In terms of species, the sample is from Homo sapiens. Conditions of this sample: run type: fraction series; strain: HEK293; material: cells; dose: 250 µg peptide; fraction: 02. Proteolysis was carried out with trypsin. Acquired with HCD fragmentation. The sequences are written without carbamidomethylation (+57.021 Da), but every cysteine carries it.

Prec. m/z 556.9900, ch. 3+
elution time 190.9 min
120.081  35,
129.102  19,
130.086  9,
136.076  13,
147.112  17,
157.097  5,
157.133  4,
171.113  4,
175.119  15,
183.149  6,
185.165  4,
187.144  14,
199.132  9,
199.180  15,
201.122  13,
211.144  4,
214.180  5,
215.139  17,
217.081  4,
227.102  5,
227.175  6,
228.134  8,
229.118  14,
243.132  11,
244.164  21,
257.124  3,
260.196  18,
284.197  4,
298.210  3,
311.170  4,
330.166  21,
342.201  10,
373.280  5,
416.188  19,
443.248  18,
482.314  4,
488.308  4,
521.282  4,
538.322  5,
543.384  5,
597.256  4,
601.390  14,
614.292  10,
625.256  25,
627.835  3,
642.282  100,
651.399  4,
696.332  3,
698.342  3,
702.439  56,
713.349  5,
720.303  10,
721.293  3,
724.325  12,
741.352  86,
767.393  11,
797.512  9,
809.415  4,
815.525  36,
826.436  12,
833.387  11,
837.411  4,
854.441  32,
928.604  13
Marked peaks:
mz,ion
129.102,y1-18
130.086,y1-17
147.112,y1
187.144,y3(2+)
199.180,int LL-28
201.122,int EV-28
215.139,int LT
217.081,int ES
227.102,int PE
227.175,int LL
229.118,int EV
257.124,b4(2+)
260.196,y2
330.166,int TLD
342.201,int EVL
373.280,y3
416.188,b3
443.248,int LTLD
488.308,y4
601.390,y5
614.292,a5
625.256,b5-17
642.282,b5
702.439,y6
724.325,b6-17
741.352,b6
797.512,y7-18
815.525,y7
826.436,a7
837.411,b7-17
854.441,b7
928.604,y8
Best match: [Carbamyl]-RESPEVLLTLDILK
Confidence in the match: fairly confident, 90%
Calculated monoisotopic mass: 1667.9458 Da
Error: +1.4 ppm
Backbone bonds with an ion: 11 of 13
From protein: Cytoplasmic dynein 1 heavy chain 1 (DYNC1H1, Q14204)
Position in protein: 292-305
Species: Homo sapiens